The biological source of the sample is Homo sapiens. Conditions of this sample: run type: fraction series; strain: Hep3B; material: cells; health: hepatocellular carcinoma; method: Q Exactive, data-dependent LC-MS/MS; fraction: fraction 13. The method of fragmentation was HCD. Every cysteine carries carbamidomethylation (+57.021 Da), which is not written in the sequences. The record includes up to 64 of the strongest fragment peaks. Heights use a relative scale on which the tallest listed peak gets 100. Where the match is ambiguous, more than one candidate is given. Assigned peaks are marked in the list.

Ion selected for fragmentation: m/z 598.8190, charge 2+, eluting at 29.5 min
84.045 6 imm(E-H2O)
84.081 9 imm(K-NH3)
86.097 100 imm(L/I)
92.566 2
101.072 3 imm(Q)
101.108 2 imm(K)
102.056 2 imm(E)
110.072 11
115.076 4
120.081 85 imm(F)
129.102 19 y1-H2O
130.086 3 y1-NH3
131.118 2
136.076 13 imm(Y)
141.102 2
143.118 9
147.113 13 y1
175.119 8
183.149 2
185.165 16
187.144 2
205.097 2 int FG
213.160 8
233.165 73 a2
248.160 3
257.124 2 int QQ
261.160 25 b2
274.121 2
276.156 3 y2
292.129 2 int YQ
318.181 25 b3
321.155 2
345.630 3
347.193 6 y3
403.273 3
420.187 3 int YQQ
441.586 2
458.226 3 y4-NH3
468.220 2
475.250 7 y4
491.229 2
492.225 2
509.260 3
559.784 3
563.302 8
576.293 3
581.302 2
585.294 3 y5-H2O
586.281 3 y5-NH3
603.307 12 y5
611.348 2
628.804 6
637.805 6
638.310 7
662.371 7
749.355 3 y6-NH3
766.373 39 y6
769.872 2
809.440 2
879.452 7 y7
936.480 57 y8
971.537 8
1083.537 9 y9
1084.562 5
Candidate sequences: {"LFGIYQQAEK": 0.99}
Formula: C56H85N13O16
Calculated mass: 1195.6237 Da
Matched intensity: 78%
Protein match: Lysosomal acid phosphatase (ACP2, P11117)
Residues: 243-252
Taxon: Homo sapiens
Precursor neutral mass: 1195.623 Da